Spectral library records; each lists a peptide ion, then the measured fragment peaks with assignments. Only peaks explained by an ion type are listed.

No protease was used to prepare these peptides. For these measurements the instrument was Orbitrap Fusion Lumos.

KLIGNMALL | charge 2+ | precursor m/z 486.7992
104.05 : 5 [immonium M]
132.10 : 36 [y(1)]
157.13 : 8 [int. AL-CO]
185.13 : 6 [int. AL]
227.17 : 3 [y(2)-H2O]
242.18 : 3 [b(2)]
245.18 : 31 [y(2)]
303.11 : 3 [int. GNM]
355.27 : 4 [b(3)]
374.15 : 7 [int. GNMA]
509.31 : 12 [b(5)-NH3]
526.33 : 20 [b(5)]
629.38 : 6 [a(6)]
640.34 : 4 [b(6)-NH3]
657.37 : 52 [b(6)]
700.41 : 15 [a(7)]
711.38 : 19 [b(7)-NH3]
728.41 : 100 [b(7)]
813.50 : 12 [a(8)]
824.47 : 4 [b(8)-NH3]
841.49 : 44 [b(8)]
Assignment confidence: high, 99%

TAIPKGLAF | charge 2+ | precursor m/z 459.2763
120.08 : 13 [immonium F]
143.12 : 2 [int. GL-CO]
145.10 : 29 [a(2)]
166.09 : 14 [y(1)]
171.11 : 1 [int. GL]
173.09 : 35 [b(2)]
226.15 : 14 [int. PK]
237.12 : 4 [y(2)]
242.15 : 2 [int. GLA]
283.18 : 5 [int. PKG]
286.17 : 3 [b(3)]
299.21 : 1 [int. KGL]
339.24 : 1 [int. IPK]
370.24 : 4 [int. KGLA]
396.26 : 15 [int. IPKG]
467.30 : 31 [int. PKGLA]
535.32 : 9 [y(5)]
568.34 : 2 [b(6)]
632.38 : 100 [y(6)]
681.43 : 3 [b(7)]
745.46 : 21 [y(7)]
752.47 : 3 [b(8)]
816.49 : 2 [y(8)]
Assignment confidence: high, 99%

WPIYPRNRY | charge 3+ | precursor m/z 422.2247
136.08 : 3 [immonium Y]
159.09 : 20 [immonium W]
183.15 : 9 [int. PI-CO]
211.14 : 4 [int. PI]
374.21 : 1 [int. PIY]
688.35 : 15 [y(5)-NH3]
705.38 : 10 [y(5)]
851.41 : 15 [y(6)-NH3]
868.44 : 14 [y(6)]
964.50 : 5 [y(7)-NH3]
981.52 : 16 [y(7)]
1061.55 : 4 [y(8)-NH3]
1078.58 : 100 [y(8)]
Assignment confidence: high, 99%

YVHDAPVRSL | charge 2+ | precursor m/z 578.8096
110.07 : 7 [immonium H]
136.08 : 4 [immonium Y]
235.14 : 7 [a(2)]
237.13 : 1 [int. VH]
253.09 : 6 [int. HD]
263.14 : 1 [b(2)]
324.13 : 2 [int. HDA]
382.19 : 2 [b(3)-H2O]
400.20 : 7 [b(3)]
515.22 : 4 [b(4)]
571.36 : 12 [y(5)]
586.26 : 3 [b(5)]
642.39 : 22 [y(6)]
757.42 : 31 [y(7)]
876.47 : 3 [y(8)-H2O]
894.48 : 100 [y(8)]
938.48 : 1 [b(8)]
993.55 : 8 [y(9)]
1156.61 : 34 [prec]
Assignment confidence: high, 99%